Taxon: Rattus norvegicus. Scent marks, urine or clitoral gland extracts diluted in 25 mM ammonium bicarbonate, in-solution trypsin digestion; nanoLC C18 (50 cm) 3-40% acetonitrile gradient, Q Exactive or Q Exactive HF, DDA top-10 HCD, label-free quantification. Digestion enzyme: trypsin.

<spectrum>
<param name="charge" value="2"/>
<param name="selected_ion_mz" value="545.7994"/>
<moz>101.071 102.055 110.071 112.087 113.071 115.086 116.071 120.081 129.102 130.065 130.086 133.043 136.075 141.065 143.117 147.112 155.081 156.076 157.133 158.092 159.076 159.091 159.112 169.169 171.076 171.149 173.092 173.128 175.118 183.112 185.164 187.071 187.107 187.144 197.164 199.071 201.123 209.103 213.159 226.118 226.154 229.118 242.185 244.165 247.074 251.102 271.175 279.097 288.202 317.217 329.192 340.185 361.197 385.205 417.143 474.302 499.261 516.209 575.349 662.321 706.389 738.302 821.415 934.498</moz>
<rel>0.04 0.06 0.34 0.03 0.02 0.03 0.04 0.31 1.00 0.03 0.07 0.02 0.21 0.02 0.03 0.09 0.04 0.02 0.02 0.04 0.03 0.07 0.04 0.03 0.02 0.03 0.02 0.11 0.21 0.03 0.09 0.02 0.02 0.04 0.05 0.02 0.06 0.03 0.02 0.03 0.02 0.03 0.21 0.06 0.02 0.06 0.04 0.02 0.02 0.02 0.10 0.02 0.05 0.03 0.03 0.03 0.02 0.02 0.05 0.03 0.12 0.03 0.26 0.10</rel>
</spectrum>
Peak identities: 175.118 = y1; 288.202 = y2; 474.302 = y4; 575.349 = y5; 706.389 = y6; 821.415 = y7; 934.498 = y8; 385.205 = b3; 158.092 = y1-NH3; 271.175 = y2-NH3; 129.102 = a1; 242.185 = a2; 159.112 = int SV-CO; 185.164 = int VI-CO; 187.107 = int SV; 201.123 = int LD-CO; 213.159 = int VI; 229.118 = int LD; 247.074 = int DM; 112.087 = immonium R-NH3
Rank 1: [Carbamidomethyl]-VLDMTSVIR
Probability correct: 90%
Formula: C46H83N13O15S | Error: -0.9 ppm | Bonds covered: 7 of 8 | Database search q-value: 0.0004